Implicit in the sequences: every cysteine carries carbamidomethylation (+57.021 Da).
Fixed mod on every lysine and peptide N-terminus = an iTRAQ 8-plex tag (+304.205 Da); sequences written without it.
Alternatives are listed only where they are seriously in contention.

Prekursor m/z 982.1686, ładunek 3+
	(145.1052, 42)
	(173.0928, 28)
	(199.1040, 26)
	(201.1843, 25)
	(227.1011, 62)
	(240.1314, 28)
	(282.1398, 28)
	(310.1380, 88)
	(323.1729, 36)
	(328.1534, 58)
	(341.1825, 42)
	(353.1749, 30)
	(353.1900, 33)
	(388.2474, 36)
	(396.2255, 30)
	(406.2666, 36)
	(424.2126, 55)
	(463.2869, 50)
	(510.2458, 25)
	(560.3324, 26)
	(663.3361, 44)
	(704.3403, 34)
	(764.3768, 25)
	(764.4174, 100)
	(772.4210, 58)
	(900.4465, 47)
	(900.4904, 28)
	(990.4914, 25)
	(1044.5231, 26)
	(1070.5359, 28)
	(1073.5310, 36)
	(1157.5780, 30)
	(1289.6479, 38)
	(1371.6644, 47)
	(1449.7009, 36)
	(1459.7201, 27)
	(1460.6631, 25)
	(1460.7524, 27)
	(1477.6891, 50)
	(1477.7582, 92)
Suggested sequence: TGPPDGASTSNTSPPSAAPAATPETVTAS (0.90)
PTMs: only the fixed ones
Formula: C116[13C]7H198N33[15N]O49
Monoisotopic mass: 2943.4252 Da
Source protein: Clathrin light chain (Ahy_A02g006769, A0A445EBD8)
Residues: 285-313
Species: Arachis hypogaea
Observed mass: 2943.484 Da
Residues whose order the peaks leave open: P4-D5, G6-A7, S8-N11, T12-S13, P14-A18, P19-T22, P23-S29
Ion assignments:
	(145.1052, 42) [unassigned]
	(173.0928, 28) [unassigned]
	(199.1040, 26) [unassigned]
	(201.1843, 25) [unassigned]
	(227.1011, 62) [unassigned]
	(240.1314, 28) [unassigned]
	(282.1398, 28) [unassigned]
	(310.1380, 88) [unassigned]
	(323.1729, 36) [unassigned]
	(328.1534, 58) [TPE internal]
	(341.1825, 42) [PAAT internal]
	(353.1749, 30) [unassigned]
	(353.1900, 33) [unassigned]
	(388.2474, 36) [unassigned]
	(396.2255, 30) [unassigned]
	(406.2666, 36) [b_1]
	(424.2126, 55) [unassigned]
	(463.2869, 50) [b_2]
	(510.2458, 25) [unassigned]
	(560.3324, 26) [b_3]
	(663.3361, 44) [unassigned]
	(704.3403, 34) [y_7]
	(764.3768, 25) [unassigned]
	(764.4174, 100) [unassigned]
	(772.4210, 58) [b_5]
	(900.4465, 47) [unassigned]
	(900.4904, 28) [b_7]
	(990.4914, 25) [unassigned]
	(1044.5231, 26) [y_11]
	(1070.5359, 28) [b_9-H2O]
	(1073.5310, 36) [unassigned]
	(1157.5780, 30) [b_10-H2O]
	(1289.6479, 38) [b_11]
	(1371.6644, 47) [unassigned]
	(1449.7009, 36) [y_16-H2O]
	(1459.7201, 27) [b_13-H2O]
	(1460.6631, 25) [b_13-NH3]
	(1460.7524, 27) [unassigned]
	(1477.6891, 50) [b_13]
	(1477.7582, 92) [unassigned]

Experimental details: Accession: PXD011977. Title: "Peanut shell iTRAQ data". Sample species: Arachis hypogaea. Experimental condition: run type: fraction series; material: shell; extract: high-pH reversed-phase peptide fraction; itraq channels: mixed treatment conditions. Proteolysis: trypsin. Which instrument? TripleTOF 5600.